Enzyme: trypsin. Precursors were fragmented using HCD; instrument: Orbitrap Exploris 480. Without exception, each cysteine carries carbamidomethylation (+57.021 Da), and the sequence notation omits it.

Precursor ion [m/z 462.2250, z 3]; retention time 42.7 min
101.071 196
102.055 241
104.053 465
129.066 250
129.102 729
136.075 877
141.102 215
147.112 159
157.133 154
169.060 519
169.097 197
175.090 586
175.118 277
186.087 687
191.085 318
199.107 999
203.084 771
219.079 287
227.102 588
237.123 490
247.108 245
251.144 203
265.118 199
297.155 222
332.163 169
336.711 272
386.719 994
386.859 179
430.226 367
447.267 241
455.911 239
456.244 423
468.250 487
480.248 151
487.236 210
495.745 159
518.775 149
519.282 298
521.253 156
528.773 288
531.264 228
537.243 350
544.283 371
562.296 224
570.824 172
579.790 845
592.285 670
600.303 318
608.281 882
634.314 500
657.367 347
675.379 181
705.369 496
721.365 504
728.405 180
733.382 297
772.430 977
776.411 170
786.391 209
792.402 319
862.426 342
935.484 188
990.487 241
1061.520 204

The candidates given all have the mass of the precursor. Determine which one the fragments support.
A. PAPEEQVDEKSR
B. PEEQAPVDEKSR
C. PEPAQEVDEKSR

Chosen: C (PEPAQEVDEKSR).

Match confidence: 99%
Labelled peaks: 199.107 is a2; 579.790 is y10^2; 227.102 is b2; 634.314 is y5; 862.426 is y7; 519.282 is y4; 733.382 is y6; 175.118 is y1; 990.487 is y8; 102.055 is Imm-E; 531.264 is y9^2; 297.155 is internal PAQ; 487.236 is y8-17^2; 1061.520 is y9; 251.144 is y4-18^2; 101.071 is Imm-Q; 386.859 is y10^3; 495.745 is y8^2